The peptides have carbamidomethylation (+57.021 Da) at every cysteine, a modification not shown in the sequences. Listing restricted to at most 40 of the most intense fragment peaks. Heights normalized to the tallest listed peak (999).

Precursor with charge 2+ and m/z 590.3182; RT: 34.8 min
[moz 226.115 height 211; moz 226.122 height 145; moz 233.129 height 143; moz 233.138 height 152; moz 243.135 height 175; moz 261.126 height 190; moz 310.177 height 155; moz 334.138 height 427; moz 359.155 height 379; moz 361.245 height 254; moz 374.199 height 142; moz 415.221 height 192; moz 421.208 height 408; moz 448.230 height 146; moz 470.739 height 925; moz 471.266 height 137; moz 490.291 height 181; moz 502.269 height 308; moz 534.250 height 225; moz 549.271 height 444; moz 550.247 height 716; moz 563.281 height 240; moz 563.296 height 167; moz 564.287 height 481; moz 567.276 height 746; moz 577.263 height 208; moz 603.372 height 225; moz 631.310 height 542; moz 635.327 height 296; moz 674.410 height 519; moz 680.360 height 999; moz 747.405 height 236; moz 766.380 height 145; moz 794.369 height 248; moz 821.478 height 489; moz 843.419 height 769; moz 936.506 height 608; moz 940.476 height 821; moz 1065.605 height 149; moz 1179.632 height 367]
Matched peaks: y3 at 361.25, y4 at 490.29, y5 at 603.37, y6 at 674.41, y7 at 821.48, y8 at 936.51, b3 at 359.16, b5 at 577.26, b2-H2O at 226.12, a5 at 549.27, parent at 1179.63, internal DFA at 334.14, internal AIET at 415.22
Sequences that fit:
1. DKDFAIETIK: 0.99
Monoisotopic mass: 1178.6183 Da; Bond coverage: 6 of 9; Neutral mass: 1178.622 Da; Residues whose order the peaks leave open: D1-K2, T8-K10

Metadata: Sample conditions: extract: PBS wash with protease inhibitors. The sample was digested using trypsin. Acquired on timsTOF Pro.